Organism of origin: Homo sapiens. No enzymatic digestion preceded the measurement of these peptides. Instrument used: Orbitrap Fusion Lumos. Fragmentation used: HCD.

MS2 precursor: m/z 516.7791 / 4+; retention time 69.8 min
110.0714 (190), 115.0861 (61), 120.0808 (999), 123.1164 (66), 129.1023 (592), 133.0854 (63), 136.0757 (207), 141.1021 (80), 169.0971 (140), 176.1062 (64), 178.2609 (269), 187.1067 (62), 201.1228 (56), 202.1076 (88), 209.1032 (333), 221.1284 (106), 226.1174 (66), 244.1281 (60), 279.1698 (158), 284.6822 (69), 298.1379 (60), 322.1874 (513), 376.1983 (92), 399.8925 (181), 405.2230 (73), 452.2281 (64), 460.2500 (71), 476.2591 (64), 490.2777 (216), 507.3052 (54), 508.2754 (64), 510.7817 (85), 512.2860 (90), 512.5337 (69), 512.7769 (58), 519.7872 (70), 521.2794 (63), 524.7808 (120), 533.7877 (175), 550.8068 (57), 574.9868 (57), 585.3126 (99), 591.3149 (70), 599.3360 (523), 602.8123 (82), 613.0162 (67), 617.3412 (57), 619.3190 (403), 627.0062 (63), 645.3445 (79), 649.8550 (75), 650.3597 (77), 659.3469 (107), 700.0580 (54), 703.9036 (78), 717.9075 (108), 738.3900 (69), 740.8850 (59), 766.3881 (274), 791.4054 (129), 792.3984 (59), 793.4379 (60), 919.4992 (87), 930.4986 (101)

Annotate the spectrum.
120.08 imm F; 599.34 y11++; 322.19 b3+; 619.32 b6+; 209.10 b2+; 766.39 b7+; 490.28 b5+; 110.07 imm H; 399.89 y11+++; 279.17 y2+; 169.10 int. PA; 930.50 y8+; 919.50 y17-H2O++; 141.10 int. PA-CO; 650.36 y12++ isotope; 649.86 y12++; 405.22 int. PAVH; 738.39 a7+; 476.26 int. PAVHA; 244.13 int. DK; 793.44 y7+; 298.14 int. PAE; 550.81 y10++; 201.12 int. SL

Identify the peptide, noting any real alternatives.
AHLPAEFTPAVHASLDKFL
Match confidence: almost certain

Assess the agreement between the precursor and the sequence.
Theory gives m/z 516.7783; the error is then +1.6 ppm.

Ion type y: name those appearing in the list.
y2, y7, y8, y10, y11 and y12.

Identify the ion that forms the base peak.
The ion observed at m/z 120.0808 is imm F. It represents the immonium ion of phenylalanine.